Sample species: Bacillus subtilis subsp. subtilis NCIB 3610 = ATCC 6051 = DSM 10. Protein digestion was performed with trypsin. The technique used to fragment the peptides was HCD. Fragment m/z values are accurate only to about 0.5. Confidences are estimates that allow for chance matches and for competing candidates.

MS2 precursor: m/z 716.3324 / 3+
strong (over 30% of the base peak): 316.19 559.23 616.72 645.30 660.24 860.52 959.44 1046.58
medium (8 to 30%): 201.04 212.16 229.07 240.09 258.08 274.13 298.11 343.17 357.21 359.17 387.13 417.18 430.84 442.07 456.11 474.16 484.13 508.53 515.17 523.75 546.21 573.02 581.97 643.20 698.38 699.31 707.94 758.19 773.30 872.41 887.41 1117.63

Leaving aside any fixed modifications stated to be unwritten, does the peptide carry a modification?
Yes; acetylation on the N-terminus.

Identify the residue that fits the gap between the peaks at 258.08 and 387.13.
A difference of 129.05 is observed; it matches glutamate (E), residue mass 129.04.

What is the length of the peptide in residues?
It contains 17 residues.

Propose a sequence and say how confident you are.
[Acetyl]-SQEEHNHEELNDQLQVR (confidence 99%)

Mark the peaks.
- b2-H2O, 240.09
- b2, 258.08
- y2, 274.13
- a3, 359.17
- b3, 387.13
- y4, 515.17
- b9²⁺, 581.97
- y5, 643.20
- y6, 758.19
- y7, 872.41

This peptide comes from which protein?
Lysine--tRNA ligase (lysS, P37477), residues 2 to 18.